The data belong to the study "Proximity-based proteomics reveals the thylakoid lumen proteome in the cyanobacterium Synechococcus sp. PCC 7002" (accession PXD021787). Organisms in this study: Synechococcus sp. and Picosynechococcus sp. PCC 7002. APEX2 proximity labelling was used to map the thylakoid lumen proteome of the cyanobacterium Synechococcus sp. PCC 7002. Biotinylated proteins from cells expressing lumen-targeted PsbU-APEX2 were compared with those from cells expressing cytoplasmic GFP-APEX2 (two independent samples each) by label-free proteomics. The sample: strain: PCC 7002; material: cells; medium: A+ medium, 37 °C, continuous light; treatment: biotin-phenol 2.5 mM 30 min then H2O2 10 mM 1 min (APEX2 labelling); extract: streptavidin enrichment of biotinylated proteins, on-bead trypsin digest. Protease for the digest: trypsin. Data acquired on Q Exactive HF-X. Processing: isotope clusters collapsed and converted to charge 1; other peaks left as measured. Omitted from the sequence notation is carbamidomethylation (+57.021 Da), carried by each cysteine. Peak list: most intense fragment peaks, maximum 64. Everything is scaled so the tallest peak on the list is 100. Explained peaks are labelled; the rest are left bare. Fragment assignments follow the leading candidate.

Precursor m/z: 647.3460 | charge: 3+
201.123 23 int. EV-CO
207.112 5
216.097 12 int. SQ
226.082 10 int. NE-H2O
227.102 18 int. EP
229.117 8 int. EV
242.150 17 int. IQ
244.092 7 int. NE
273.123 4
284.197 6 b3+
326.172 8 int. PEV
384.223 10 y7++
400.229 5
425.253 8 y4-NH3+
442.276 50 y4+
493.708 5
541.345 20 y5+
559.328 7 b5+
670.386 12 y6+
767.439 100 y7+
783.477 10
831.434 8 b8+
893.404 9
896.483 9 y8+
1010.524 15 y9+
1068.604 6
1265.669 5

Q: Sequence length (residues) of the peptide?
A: Peptide length = 18 residues.

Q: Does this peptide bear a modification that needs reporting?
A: No modifications to list.

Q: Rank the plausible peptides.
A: AVIQFSQGVNEPEVPGIR
Estimated confidence: 0.99

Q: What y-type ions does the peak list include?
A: y4, y5, y6, y7, y8 and y9.

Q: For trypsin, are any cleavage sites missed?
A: None were missed.